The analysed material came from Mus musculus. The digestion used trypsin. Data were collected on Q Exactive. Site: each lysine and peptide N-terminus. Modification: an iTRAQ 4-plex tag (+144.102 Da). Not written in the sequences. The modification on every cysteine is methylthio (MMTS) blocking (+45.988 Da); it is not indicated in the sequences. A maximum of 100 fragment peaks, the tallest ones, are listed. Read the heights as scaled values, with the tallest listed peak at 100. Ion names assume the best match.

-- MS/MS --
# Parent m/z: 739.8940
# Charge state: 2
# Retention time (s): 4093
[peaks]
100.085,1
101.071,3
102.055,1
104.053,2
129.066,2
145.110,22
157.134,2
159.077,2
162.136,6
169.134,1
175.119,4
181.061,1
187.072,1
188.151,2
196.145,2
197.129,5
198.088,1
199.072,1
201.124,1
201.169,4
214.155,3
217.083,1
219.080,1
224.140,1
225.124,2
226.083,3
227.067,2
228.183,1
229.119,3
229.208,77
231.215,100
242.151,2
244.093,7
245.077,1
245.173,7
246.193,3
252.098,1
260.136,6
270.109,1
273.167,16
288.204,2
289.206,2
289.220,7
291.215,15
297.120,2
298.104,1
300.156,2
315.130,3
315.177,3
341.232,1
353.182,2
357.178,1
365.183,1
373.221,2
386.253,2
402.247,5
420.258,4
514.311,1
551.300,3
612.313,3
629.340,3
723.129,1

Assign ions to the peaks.
291.215: y1 +K; 420.258: y2 +E; 551.300: y3 +M; 273.167: b1 +Q; 386.253: b2 +I; 514.311: b3 +Q; 629.340: b4 +D; 402.247: y2-H2O; 612.313: b4-NH3; 245.173: a1; 101.071: immonium Q; 102.055: immonium E; 104.053: immonium M; 145.110: cleaved tag

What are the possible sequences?
QIQDAIDMEK
Estimated confidence: secure, 99%

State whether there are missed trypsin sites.
Zero missed sites.

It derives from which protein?
ATP synthase peripheral stalk subunit b, mitochondrial (Atp5pb, Q9CQQ7), residues 145 to 154.